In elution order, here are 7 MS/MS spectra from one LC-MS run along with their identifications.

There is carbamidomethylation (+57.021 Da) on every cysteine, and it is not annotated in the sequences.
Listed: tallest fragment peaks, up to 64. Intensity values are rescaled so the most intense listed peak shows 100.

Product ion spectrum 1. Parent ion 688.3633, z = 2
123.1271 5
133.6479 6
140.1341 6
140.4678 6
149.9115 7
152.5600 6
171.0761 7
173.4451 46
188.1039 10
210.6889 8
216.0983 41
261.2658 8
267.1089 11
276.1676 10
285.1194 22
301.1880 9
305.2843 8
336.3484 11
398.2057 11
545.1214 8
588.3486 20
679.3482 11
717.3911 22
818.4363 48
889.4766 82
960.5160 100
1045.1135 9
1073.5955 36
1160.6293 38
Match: NTSLAATEAQLTR (prob. 99%)
Modified residues: none
Bond coverage: 8 of 12
Measured neutral mass: 1374.712 Da
Order not fixed by the main ion series: N1-T2, A9-L11, T12-R13
Assignments:
mz,ion
960.52,y9
889.48,y8
818.44,y7
216.10,b2
1160.63,y11
1073.60,y10
285.12,b3-H2O
717.39,y6
588.35,y5
398.21,b4-H2O
276.17,y2
188.10,a2

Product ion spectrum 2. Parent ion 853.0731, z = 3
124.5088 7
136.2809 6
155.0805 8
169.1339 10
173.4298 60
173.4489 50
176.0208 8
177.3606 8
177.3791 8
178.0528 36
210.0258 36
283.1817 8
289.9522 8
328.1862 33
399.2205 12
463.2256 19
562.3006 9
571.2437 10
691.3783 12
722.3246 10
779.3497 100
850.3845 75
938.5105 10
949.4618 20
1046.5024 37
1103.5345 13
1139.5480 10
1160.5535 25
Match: VDIIATQQNDGNQGGPVAGCVNSSR (prob. 90%)
Modified residues: only the fixed ones
Bond coverage: 10 of 24
Measured neutral mass: 2556.197 Da
Order not fixed by the main ion series: V1-I3, I4-Q13, N22-R25
Assignments:
mz,ion
779.35,y7
850.38,y8
1046.50,y10
328.19,b3
1160.55,y12
949.46,y9
463.23,y4
1103.53,y11
722.32,y6
562.30,y5
155.08,internal GP

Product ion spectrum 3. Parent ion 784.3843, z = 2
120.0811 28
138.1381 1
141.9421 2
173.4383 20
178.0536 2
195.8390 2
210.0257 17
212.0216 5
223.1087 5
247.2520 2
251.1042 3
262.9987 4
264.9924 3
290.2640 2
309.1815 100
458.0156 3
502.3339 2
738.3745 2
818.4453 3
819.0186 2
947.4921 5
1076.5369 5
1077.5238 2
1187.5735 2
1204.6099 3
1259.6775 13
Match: SYLQEESLNLESR (prob. 90%)
Modified residues: none
Bond coverage: 4 of 12
Measured neutral mass: 1566.754 Da
Order not fixed by the main ion series: S1-Y2, L3-Q4, S7-R13
Assignments:
mz,ion
947.49,y8
223.11,a2
1076.54,y9
251.10,b2
818.45,y7
1187.57,y10-NH3

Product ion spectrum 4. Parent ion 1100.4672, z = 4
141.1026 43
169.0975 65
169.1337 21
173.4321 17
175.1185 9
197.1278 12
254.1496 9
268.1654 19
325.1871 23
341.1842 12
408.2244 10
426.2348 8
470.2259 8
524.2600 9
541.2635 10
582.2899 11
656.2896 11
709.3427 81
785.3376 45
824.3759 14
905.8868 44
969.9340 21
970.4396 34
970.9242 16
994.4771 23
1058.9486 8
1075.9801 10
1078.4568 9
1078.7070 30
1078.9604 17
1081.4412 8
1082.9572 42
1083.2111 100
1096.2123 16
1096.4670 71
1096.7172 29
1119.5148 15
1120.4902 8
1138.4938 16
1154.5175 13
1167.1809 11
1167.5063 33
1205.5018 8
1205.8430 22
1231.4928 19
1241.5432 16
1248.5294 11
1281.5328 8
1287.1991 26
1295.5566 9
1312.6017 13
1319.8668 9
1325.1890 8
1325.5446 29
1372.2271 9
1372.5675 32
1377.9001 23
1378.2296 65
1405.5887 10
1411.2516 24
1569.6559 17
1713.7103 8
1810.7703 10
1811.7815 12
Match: APVGTDDEDSGSATWEEREESPDKPGSPCASCGLDGQWYR (prob. 98%)
Modified residues: only the fixed ones
Bond coverage: 22 of 39
Measured neutral mass: 4397.840 Da
Order not fixed by the main ion series: A1-P2, S10-R18, P22-D23, G26-S27, P28-A30, G33-L34, G36-Q37, W38-Y39
Assignments:
mz,ion
709.34,y5
1096.47,precursor-NH3⁴⁺ isotope
1378.23,y37³⁺ isotope
169.10,b2
785.34,b8
905.89,y16²⁺
141.10,a2
970.44,y17²⁺ isotope
1167.51,y31³⁺ isotope
1096.72,precursor-NH3⁴⁺ 2nd isotope
994.48,y8
1377.90,y37³⁺
325.19,b4
1205.84,y32³⁺ isotope
969.93,y17²⁺
169.13,internal PV-CO
268.17,b3
1569.66,y13
1096.21,precursor-NH3⁴⁺
1241.54,y10
824.38,y6
1154.52,y9
197.13,internal PV
1811.78,y16 isotope
341.18,internal PDK
1167.18,y31³⁺
582.29,internal PDKPGS
1248.53,y22²⁺
656.29,b7
541.26,b6
1810.77,y16
1075.98,y19²⁺
408.22,b5-H2O
254.15,internal PVG
1295.56,y11-NH3
175.12,y1
524.26,y3
470.23,internal PVGTD
426.23,b5
1713.71,y15
1205.50,y32³⁺
1081.44,b20²⁺

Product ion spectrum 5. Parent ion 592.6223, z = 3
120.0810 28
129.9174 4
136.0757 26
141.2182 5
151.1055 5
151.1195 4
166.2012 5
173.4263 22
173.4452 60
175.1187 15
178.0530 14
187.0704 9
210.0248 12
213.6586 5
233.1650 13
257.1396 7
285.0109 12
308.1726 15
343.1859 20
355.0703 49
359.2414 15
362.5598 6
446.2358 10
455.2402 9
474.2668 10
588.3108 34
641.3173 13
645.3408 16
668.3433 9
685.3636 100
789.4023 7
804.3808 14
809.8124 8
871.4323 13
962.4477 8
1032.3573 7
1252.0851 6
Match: GLHFWYTGEPNDALR (prob. 99%)
Modified residues: none
Bond coverage: 11 of 14
Measured neutral mass: 1774.845 Da
Order not fixed by the main ion series: G1-H3, A13-L14
Assignments:
mz,ion
685.36,y6
588.31,y5
120.08,immonium F
136.08,immonium Y
343.19,y6²⁺
175.12,y1
308.17,b3
359.24,y3
804.38,b6
641.32,b5
871.43,y8
474.27,y4
668.34,y6-NH3
187.07,internal GE
455.24,b4
962.45,b8

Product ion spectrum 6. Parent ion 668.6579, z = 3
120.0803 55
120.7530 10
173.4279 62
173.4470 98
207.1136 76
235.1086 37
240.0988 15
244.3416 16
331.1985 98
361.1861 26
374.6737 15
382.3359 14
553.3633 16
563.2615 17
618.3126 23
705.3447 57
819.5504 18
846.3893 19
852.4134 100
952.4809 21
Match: SFVNFMAQQVFSESAPSK (prob. 90%)
Modified residues: none
Bond coverage: 5 of 17
Measured neutral mass: 2002.952 Da
Order not fixed by the main ion series: S1-F2, V3-V10, E13-A15, P16-K18
Assignments:
mz,ion
852.41,y8
331.20,y3
207.11,a2
705.34,y7
120.08,immonium F
235.11,b2
361.19,internal FVN
618.31,y6

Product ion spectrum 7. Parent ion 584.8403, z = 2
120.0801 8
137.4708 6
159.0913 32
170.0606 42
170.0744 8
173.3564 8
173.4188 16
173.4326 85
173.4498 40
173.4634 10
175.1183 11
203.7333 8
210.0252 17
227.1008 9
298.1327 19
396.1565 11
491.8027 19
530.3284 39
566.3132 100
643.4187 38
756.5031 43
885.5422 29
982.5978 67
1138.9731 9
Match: WPELILLER (prob. 99%)
Modified residues: none
Bond coverage: 6 of 8
Measured neutral mass: 1167.666 Da
Order not fixed by the main ion series: L6-E8
Assignments:
mz,ion
982.60,y8
756.50,y6
530.33,y4
643.42,y5
159.09,immonium W
885.54,y7
491.80,y8²⁺
175.12,y1

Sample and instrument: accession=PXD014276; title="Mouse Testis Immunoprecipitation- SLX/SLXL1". The sample analysed here came from Mus musculus. Immunoprecipitation of SLX/SLXL1 from mouse testis lysate followed by mass spectrometry. Testes from wild type, Slx knockout, Slxl1 knockout and double knockout males were compared to identify interacting proteins. Sample details: material: testis lysate; treatment: SLX/SLXL1 antibody immunoprecipitation. The protein sample was treated with trypsin for digestion. Fragmentation by HCD.